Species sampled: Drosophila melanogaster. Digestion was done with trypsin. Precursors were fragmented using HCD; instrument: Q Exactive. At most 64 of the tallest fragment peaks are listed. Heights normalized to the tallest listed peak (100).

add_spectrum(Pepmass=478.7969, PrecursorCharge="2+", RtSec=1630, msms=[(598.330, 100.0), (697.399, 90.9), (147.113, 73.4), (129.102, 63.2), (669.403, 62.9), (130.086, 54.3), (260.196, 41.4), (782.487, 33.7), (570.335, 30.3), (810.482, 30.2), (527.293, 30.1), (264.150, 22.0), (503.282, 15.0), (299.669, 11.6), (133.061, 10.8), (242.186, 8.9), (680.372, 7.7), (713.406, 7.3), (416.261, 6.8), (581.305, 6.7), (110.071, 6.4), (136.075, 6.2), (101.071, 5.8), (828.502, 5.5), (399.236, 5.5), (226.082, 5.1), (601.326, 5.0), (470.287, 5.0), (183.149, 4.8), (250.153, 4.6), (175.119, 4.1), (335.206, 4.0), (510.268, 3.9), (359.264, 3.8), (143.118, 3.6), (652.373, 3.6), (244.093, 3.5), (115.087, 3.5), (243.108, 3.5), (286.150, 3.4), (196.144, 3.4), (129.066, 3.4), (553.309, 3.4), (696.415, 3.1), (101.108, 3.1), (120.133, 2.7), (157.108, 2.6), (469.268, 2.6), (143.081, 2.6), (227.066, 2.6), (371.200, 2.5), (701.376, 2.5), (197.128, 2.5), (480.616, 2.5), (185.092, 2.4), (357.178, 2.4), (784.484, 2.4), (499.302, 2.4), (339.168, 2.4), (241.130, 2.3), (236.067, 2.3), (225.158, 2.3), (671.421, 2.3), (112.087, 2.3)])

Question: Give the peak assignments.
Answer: 101.071 (imm. Q) | 101.108 (imm. K) | 112.087 (imm. R-NH3) | 129.102 (y1-H2O) | 130.086 (y1-NH3) | 147.113 (y1) | 242.186 (y2-H2O) | 260.196 (y2) | 264.150 (b4++) | 286.150 (b2) | 299.669 (b5++) | 359.264 (y3) | 399.236 (b3) | 470.287 (parent-NH3++) | 499.302 (a4) | 510.268 (b4-NH3) | 527.293 (b4) | 570.335 (a5) | 581.305 (b5-NH3) | 598.330 (b5) | 669.403 (a6) | 680.372 (b6-NH3) | 697.399 (b6) | 782.487 (a7) | 810.482 (b7)

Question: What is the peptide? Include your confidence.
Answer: REIQAVLK
ID confidence: 0.99
Next best: none

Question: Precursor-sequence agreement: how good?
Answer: The computed m/z is 478.7980; the error is therefore -2.3 ppm.